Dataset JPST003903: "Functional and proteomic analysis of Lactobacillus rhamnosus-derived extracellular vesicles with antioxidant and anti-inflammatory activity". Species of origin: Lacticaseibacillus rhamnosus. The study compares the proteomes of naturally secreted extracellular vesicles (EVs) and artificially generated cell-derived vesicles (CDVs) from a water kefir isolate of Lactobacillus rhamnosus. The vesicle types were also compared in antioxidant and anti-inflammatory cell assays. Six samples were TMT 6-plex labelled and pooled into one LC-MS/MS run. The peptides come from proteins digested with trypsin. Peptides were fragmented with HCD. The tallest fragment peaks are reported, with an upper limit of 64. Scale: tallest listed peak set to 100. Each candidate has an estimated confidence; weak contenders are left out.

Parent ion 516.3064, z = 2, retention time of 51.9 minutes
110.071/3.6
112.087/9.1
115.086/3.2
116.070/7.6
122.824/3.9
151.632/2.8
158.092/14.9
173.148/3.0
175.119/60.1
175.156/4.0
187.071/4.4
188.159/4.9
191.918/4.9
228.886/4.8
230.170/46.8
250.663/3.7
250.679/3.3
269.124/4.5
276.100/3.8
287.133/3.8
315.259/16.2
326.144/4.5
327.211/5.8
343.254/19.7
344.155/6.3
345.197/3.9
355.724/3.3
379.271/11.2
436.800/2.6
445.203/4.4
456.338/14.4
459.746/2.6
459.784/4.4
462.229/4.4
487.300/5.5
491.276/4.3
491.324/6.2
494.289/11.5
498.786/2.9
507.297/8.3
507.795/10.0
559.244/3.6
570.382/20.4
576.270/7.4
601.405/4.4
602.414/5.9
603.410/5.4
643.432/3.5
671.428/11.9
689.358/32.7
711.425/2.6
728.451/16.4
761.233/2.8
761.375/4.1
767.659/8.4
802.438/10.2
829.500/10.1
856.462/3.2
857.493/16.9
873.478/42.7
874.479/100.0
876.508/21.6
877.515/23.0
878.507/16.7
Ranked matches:
* [+229.1629]-ILNTGER: almost certain
PTMs: a TMT 6/10/11-plex tag on the N-terminus
Elemental formula: C41[13C]4H79N12[15N]O14
Monoisotopic mass: 1030.5974 Da
Mass error: +0.8 ppm
Intensity explained: 48%
Backbone bonds with an ion: 6 of 6
Matched peaks: y1 (175.119), cleaved tag (230.170), y6 (689.358), b3 (570.382), b1 (343.254), b6 (857.493), b5 (728.451), a1 (315.259), y1-NH3 (158.092), b2 (456.338), b4 (671.428), a6 (829.500), precursor-NH3(2+) (507.795), imm. R-NH3 (112.087), precursor-H2O(2+) (507.297), y5 (576.270), y3-NH3 (344.155), y4 (462.229), y4-NH3 (445.203), y2-NH3 (287.133), y5-NH3 (559.244), a4 (643.432), b5-NH3 (711.425)